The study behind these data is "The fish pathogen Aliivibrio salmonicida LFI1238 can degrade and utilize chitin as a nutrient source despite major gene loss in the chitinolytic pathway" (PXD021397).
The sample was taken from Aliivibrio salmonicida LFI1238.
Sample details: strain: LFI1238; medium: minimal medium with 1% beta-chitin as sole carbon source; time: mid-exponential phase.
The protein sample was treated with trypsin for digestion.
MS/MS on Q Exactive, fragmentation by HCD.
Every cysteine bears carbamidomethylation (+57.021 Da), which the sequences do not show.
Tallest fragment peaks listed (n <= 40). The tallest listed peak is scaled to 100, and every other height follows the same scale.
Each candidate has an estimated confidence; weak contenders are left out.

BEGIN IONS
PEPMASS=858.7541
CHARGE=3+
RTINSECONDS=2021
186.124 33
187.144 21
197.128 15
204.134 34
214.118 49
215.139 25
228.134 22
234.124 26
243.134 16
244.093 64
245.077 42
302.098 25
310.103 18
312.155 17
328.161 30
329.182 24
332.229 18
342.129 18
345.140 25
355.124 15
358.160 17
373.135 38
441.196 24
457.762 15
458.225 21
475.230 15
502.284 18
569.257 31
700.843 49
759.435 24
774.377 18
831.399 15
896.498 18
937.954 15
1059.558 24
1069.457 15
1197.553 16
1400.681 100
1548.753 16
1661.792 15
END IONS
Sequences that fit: {"AGDELTINVNFPEDYHAENLKGK": "99%"}
Modified residues: none; Cleavages seen: 11 of 22; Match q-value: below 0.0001; Taxon: Aliivibrio salmonicida; Observed mass: 2573.240 Da; Residues whose order the peaks leave open: A1-D3, L5-I7, N8-V9, P12-D14, A17-L20, G22-K23
Marked peaks: 186.12: y2-H2O, 187.14: int LT-CO, 197.13: int LT-H2O, 204.13: y2, 214.12: int NV, 215.14: int LT, 228.13: int IN, 243.13: int EL, 244.09: b3, 245.08: int DE, 302.10: int GDE, 328.16: int NVN, 329.18: int TIN, 332.23: y3, 342.13: int PED, 345.14: a4, 355.12: b4-H2O, 358.16: int DEL, 373.14: b4, 475.23: int NVNF, 569.26: b6-H2O, 700.84: y12++, 759.44: y7, 774.38: y13++, 831.40: y14++, 896.50: y8, 937.95: y16++, 1059.56: y9, 1661.79: y14